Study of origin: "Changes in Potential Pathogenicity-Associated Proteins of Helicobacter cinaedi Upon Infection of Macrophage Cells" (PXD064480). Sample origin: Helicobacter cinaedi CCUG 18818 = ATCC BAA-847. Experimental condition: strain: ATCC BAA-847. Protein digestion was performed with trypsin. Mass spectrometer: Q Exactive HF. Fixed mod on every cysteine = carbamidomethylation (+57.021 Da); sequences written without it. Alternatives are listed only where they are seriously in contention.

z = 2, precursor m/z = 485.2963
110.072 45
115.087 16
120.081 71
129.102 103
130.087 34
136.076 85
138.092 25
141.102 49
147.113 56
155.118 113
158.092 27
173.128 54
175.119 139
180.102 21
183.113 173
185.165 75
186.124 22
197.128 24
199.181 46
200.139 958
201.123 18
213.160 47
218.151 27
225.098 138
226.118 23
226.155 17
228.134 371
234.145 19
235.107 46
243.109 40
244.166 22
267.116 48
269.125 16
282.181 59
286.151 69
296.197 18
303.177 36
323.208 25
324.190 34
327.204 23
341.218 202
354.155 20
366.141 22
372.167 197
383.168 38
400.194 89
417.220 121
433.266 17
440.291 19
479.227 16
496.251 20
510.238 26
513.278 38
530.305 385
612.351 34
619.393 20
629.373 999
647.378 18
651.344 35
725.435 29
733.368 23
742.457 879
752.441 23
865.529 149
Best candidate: NLIVLNQR
Conf.: almost certain
Formula: C42H76N14O12
Calculated mass: 968.5767 Da
Mass error: +1.4 ppm
Intensity explained: 70%
Measured neutral mass: 968.578 Da
Marked peaks: 175.119 y1, 303.177 y2, 417.220 y3, 530.305 y4, 629.373 y5, 742.457 y6, 228.134 b2, 341.218 b3, 440.291 b4, 158.092 y1-NH3, 286.151 y2-NH3, 400.194 y3-NH3, 513.278 y4-NH3, 612.351 y5-NH3, 725.435 y6-NH3, 323.208 b3-H2O, 324.190 b3-NH3, 200.139 a2, 185.165 int(IV-CO), 213.160 int(IV), 243.109 int(NQ), 327.204 int(VLN)